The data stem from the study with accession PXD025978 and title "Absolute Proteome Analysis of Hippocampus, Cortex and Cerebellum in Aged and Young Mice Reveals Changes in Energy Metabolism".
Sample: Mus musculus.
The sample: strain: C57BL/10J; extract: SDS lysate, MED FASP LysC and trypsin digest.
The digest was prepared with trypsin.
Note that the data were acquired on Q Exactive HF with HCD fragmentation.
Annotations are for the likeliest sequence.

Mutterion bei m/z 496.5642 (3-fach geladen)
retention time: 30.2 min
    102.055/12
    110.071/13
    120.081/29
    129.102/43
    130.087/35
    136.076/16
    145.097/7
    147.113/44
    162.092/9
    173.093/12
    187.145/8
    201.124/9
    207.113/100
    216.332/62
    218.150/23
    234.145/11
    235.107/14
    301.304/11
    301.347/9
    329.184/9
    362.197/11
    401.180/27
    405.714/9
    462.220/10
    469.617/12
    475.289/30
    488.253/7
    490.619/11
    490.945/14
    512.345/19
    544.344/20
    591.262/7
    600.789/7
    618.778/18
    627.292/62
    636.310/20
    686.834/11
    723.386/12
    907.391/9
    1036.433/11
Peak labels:
ion	m/z
imm E	102.06
imm F	120.08
y1-18	129.10
y1-17	130.09
y1	147.11
y2-17	201.12
a2	207.11
y2	218.15
b2	235.11
y3-18	329.18
y4	462.22
y5	591.26
y11-17^2	618.78
y11^2	627.29
Putative peptide: SFFRSSANEDEAK [90%]
Molecular formula: C63H94N18O24
Precursor error: +1.3 ppm
Share of listed intensity explained: 52%
Cleavages seen: 5 of 12
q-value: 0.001
Precursor neutral mass: 1486.671 Da
Stretches of unproven order: S1-F2, F3-N8, D10-E11